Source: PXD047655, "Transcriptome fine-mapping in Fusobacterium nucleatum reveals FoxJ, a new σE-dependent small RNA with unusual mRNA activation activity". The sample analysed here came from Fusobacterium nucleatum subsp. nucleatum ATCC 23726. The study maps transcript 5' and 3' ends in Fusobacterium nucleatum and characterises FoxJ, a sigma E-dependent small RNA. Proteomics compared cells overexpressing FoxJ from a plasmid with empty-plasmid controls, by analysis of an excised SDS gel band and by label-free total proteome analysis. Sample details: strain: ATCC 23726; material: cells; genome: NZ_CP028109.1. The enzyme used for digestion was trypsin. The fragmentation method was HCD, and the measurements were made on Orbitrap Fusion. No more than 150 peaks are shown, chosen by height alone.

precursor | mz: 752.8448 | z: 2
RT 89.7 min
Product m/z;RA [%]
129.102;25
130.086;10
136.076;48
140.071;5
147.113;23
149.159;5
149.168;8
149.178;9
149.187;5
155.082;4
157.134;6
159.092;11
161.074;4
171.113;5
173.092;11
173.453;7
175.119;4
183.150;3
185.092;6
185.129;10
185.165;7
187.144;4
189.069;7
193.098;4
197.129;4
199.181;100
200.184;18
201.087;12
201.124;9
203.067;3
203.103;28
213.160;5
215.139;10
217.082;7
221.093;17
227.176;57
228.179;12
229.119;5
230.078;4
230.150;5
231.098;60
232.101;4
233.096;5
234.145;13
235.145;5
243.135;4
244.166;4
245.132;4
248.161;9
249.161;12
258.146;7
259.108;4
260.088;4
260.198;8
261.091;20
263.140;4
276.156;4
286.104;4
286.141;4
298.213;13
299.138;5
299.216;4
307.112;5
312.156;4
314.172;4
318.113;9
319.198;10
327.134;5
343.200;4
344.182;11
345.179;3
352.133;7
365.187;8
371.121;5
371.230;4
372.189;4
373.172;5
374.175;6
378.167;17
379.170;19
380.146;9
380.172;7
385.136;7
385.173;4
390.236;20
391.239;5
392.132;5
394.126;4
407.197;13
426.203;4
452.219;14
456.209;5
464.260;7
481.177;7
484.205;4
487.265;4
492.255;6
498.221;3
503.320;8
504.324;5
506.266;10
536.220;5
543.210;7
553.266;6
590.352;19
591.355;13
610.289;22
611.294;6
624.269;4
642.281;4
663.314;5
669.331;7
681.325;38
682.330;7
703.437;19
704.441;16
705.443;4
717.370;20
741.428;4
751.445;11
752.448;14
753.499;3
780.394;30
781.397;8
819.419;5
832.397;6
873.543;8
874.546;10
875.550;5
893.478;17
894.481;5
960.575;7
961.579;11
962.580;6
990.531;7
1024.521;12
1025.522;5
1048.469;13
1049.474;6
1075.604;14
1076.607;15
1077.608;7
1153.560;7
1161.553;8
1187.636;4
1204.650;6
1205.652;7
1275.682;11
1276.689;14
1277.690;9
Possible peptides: {"YGMEMLVAGTSMSK": "99%"}
Modified residues: none; Calculated monoisotopic mass: 1503.6772 Da; Precursor error: -1.4 ppm; Cleavages seen: 12 of 13; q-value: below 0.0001; Protein's organism: Fusobacterium nucleatum; Order not shown by the fragments: Y1-G2
Ions assigned:
129.102 y(1)-H2O
130.086 y(1)-NH3
136.076 Imm-Y
147.113 y(1)
193.098 a(2)
221.093 b(2)
234.145 y(2)
318.113 int. GME
352.133 b(3)
365.187 y(3)
374.175 int. EML
392.132 int. MEM
452.219 y(4)
481.177 b(4)
553.266 y(5)
610.289 y(6)
611.294 y(6) iso1
663.314 y(7)-H2O
681.325 y(7)
682.330 y(7) iso1
780.394 y(8)
781.397 y(8) iso1
893.478 y(9)
894.481 y(9) iso1
1024.521 y(10)
1025.522 y(10) iso1
1153.560 y(11)